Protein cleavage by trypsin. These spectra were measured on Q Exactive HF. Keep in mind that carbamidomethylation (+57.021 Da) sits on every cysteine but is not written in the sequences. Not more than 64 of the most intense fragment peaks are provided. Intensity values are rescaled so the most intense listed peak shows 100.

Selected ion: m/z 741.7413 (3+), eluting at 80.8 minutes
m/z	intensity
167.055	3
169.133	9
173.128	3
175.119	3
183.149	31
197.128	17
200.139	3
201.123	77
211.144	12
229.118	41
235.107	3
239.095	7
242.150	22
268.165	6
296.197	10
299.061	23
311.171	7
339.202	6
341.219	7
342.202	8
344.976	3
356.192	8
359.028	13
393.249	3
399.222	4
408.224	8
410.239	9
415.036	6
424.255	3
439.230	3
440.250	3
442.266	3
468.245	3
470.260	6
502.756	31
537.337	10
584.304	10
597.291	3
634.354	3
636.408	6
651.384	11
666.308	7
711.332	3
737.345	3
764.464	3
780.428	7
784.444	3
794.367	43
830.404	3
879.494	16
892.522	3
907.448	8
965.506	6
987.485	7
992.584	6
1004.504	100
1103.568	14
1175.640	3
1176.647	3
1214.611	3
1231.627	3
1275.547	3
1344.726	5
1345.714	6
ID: DILGANPVVIQVPIGAEENFK
Assignment confidence: very strong
Could also be: none
Chemical formula: C101H163N25O31
Intensity explained: 82%
Observed mass: 2222.202 Da
Residues whose order the peaks leave open: D1-I2, P7-V8, N19-K21
Peaks accounted for:
169.133 → internal PV-CO
183.149 → internal PI-CO
197.128 → internal PV
201.123 → a2+
211.144 → internal PI
229.118 → b2+
242.150 → internal IQ
268.165 → internal PIG
296.197 → internal PVV
311.171 → internal NPV
339.202 → internal PIGA
341.219 → internal VIQ
342.202 → b3+
356.192 → internal LGAN
399.222 → b4+
408.224 → y3+
410.239 → internal NPVV
442.266 → a5+
468.245 → internal PIGAE
470.260 → b5+
502.756 → y9++
537.337 → internal PVVIQ
584.304 → b6+
597.291 → internal PIGAEE
636.408 → internal PVVIQV
666.308 → y5+
737.345 → y6+
780.428 → b8+
794.367 → y7+
879.494 → b9+
907.448 → y8+
987.485 → y9-NH3+
992.584 → b10+
1004.504 → y9+
1103.568 → y10+
1214.611 → y11-NH3+
1231.627 → y11+
1344.726 → y12+